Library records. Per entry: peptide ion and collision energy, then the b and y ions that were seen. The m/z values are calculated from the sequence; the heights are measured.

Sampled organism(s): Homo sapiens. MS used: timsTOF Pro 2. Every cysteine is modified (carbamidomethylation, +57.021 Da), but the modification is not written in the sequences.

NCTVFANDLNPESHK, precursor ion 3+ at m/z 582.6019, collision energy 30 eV
299.153/98 "y5++"
475.197/41 "b4"
500.246/70 "y4"
527.252/77 "y9++"
562.770/43 "y10++"
597.299/41 "y5"
636.304/100 "y11++"
685.839/89 "y12++"
711.342/57 "y6"
816.378/75 "y14++"
824.426/45 "y7"

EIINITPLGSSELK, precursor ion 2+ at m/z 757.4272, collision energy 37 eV
243.134/41 "b2"
356.218/24 "b3"
389.239/55 "y3"
470.261/100 "b4"
563.304/23 "y5"
583.345/56 "b5"
620.325/48 "y6"
684.393/56 "b6"
733.409/15 "y7"
830.462/96 "y8"
931.509/37 "y9"
1044.594/48 "y10"
1158.636/25 "y11"
1271.721/12 "y12"

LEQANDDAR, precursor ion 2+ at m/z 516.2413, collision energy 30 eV
243.134/29 "b2"
246.156/43 "y2"
361.183/67 "y3"
371.193/30 "b3"
442.230/13 "b4"
476.210/45 "y4"
590.253/57 "y5"
661.290/100 "y6"
789.349/49 "y7"
857.364/18 "b8"
918.391/39 "y8"

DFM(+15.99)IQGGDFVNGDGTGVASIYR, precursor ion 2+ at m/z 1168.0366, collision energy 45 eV
263.103/28 "b2"
338.182/24 "y2"
410.138/100 "b3"
451.266/43 "y3"
523.222/48 "b4"
538.298/57 "y4"
609.336/69 "y5"
651.281/27 "b5"
708.302/25 "b6"
708.404/11 "y6"
765.425/28 "y7"
880.351/22 "b8"
923.495/28 "y9"
1038.521/26 "y10"
1095.543/43 "y11"
1126.487/11 "b10"
1209.586/48 "y12"
1308.654/22 "y13"
1455.723/10 "y14"